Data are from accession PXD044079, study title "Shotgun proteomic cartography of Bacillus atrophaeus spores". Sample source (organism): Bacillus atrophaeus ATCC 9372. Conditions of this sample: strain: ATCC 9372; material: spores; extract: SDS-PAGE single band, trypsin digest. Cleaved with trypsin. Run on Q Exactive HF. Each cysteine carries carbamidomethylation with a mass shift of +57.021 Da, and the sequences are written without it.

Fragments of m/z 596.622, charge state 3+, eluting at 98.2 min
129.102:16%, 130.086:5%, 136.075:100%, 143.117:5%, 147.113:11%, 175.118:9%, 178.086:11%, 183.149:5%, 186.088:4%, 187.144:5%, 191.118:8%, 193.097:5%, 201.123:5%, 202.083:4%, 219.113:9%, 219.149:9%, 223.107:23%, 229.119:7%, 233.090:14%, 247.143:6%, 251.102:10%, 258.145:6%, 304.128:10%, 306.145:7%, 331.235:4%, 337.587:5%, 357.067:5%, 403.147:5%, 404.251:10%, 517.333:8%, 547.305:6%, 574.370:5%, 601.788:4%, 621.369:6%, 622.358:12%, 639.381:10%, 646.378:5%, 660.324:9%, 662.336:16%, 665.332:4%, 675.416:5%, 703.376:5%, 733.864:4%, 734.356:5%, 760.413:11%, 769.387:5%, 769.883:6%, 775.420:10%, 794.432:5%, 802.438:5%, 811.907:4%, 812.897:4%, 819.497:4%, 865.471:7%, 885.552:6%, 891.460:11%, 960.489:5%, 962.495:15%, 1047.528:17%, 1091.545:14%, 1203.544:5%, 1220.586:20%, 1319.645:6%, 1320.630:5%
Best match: YSAFVEEAMNEIKEK, probability 0.99
Calculated monoisotopic mass: 1786.8448 Da
Explained intensity: 65%
Source protein: Peptidoglycan glycosyltransferase (Penicillin-binding proteins 1A and 1B) (BATR1942_09020, A0ABN3ZBA4)
Protein positions: 301-315
Taxon: Bacillus atrophaeus
Neutral mass: 1786.844 Da
Peak annotations:
ion	m/z
Imm-Y	136.075
a(2)	223.107
y(10)	1220.586
y(1)-H2O	129.102
y(8)	962.495
y(9)	1091.545
b(2)-H2O	233.090
y(6)	760.413
y(1)	147.113
y(7)	891.460
b(2)	251.102
y(3)	404.251
b(3)-H2O	304.128
int. AF	219.113
int. FV-CO	219.149
y(11)²⁺	660.324
int. AF-CO	191.118
y(4)	517.333
int. SAF	306.145
int. VE	229.119
y(11)	1319.645
int. FV	247.143
y(13)²⁺ 13C	769.883
y(2)-H2O	258.145
y(1)-NH3	130.086
int. VE-CO	201.123
y(5)	646.378
y(10)-NH3	1203.544
y(13)²⁺	769.387
y(12)²⁺	733.864
y(14)²⁺	812.897
y(10)-H2O²⁺	601.788